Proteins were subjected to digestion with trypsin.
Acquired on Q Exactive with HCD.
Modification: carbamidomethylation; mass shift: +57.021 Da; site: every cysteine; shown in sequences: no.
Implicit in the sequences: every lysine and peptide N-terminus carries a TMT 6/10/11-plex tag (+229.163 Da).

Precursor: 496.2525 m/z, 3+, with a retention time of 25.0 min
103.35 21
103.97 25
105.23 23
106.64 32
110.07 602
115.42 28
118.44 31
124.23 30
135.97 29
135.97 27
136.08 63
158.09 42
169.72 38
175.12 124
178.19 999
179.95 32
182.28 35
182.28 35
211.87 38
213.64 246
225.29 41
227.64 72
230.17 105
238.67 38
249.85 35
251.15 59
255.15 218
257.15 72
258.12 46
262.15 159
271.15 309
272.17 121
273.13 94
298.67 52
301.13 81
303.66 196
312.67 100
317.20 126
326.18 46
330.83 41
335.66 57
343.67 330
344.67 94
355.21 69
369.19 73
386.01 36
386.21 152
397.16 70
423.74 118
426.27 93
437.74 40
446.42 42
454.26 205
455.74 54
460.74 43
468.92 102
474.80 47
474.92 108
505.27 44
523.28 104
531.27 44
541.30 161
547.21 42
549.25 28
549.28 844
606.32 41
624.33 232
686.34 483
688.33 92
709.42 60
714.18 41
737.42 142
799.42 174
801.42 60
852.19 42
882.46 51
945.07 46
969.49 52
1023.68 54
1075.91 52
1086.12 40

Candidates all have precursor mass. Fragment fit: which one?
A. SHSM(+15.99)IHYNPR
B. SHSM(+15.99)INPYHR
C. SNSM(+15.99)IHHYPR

A fits best.

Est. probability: 99%
Ion assignments: 110.07 -> imm. H, 136.08 -> imm. Y, 158.09 -> y1-NH3, 175.12 -> y1, 227.64 -> b2++, 230.17 -> tag ion, 251.15 -> int. IH, 255.15 -> y2-NH3, 262.15 -> b3-H2O++, 271.15 -> b3++, 272.17 -> y2, 273.13 -> int. HY-CO, 301.13 -> int. HY, 317.20 -> b1, 335.66 -> b4-H2O++, 343.67 -> y5++, 344.67 -> b4++, 369.19 -> y3-NH3, 386.21 -> y3, 426.27 -> a2, 454.26 -> b2, 460.74 -> b6-H2O++, 474.92 -> precursor-CH4SO+++, 523.28 -> b3-H2O, 531.27 -> y4-H2O, 541.30 -> b3, 549.28 -> y4, 624.33 -> b4-CH4SO, 686.34 -> y5, 688.33 -> b4, 737.42 -> b5-CH4SO, 799.42 -> y6, 801.42 -> b5, 882.46 -> y7-CH4SO, 969.49 -> y8-CH4SO